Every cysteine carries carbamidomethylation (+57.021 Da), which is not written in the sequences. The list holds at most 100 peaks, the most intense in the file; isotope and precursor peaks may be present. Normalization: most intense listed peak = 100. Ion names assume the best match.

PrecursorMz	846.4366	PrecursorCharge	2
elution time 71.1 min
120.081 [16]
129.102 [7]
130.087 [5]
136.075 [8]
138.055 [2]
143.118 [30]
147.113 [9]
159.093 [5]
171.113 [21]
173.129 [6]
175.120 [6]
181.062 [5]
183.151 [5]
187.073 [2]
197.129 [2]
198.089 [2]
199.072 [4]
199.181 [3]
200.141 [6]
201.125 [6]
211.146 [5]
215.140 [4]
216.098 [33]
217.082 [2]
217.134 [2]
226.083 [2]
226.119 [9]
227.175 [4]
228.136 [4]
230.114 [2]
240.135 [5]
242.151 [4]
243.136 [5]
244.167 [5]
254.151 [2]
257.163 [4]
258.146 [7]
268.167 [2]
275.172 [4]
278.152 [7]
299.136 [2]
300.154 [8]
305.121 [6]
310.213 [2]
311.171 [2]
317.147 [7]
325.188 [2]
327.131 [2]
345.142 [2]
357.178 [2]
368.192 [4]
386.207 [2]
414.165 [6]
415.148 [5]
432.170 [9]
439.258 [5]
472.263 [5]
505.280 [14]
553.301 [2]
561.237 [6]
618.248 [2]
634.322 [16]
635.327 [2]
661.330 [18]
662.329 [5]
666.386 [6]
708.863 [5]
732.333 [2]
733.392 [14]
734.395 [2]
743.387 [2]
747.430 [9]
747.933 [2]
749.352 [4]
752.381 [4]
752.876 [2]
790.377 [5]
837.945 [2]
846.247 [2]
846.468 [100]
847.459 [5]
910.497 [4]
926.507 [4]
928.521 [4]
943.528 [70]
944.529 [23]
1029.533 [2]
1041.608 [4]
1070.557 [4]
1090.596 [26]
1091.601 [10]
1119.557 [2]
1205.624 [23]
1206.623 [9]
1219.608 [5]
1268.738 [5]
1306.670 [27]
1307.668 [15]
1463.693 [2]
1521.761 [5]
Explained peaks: 147.113 -> y1, 278.152 -> y2, 505.280 -> y4, 634.322 -> y5, 733.392 -> y6, 943.528 -> y8, 472.263 -> y8++, 1090.596 -> y9, 1205.624 -> y10, 1306.670 -> y11, 1521.761 -> y13, 171.113 -> b2, 258.146 -> b3, 386.207 -> b4, 749.352 -> b7, 129.102 -> y1-H2O, 130.087 -> y1-NH3, 926.507 -> y8-NH3, 708.863 -> y12-H2O++, 752.381 -> y13-H2O++, 240.135 -> b3-H2O, 368.192 -> b4-H2O, 143.118 -> a2, 173.129 -> int(IS-CO), 183.151 -> int(PI-CO), 198.089 -> int(SQ-H2O), 199.072 -> int(TD-H2O), 200.141 -> int(NL-CO), 201.125 -> int(IS), 211.146 -> int(PI), 216.098 -> int(SQ), 217.082 -> int(TD), 228.136 -> int(NL), 230.114 -> int(QT), 299.136 -> int(SQT-H2O), 310.213 -> int(PIV), 317.147 -> int(SQT), 327.131 -> int(QTD-H2O), 345.142 -> int(QTD), 357.178 -> int(ENL), 432.170 -> int(SQTD), 439.258 -> int(PIVE), 553.301 -> int(PIVEN), 666.386 -> int(PIVENL), 120.081 -> imm F, 635.327 -> y5 iso1, 734.395 -> y6 iso1, 752.876 -> y13-H2O++ iso1, 944.529 -> y8 iso1, 1091.601 -> y9 iso1, 1206.623 -> y10 iso1, 1307.668 -> y11 iso1
Shortlist:
1) GISQTDFPIVENLMK - 0.99
PTMs: none
Elemental formula: C75H122N18O24S
Mass error: -0.8 ppm
Explained intensity: 62%
Cleavages seen: 11 of 14
Organism: Psylliodes chrysocephalus
Residues whose order the peaks leave open: G1-I2, P8-I9, N12-L13

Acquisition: The sample was prepared from Psylliodes chrysocephalus. Experimental condition: material: whole body, adult females (pool of 4). Proteins were subjected to digestion with trypsin. Precursors were fragmented using HCD; instrument: Q Exactive.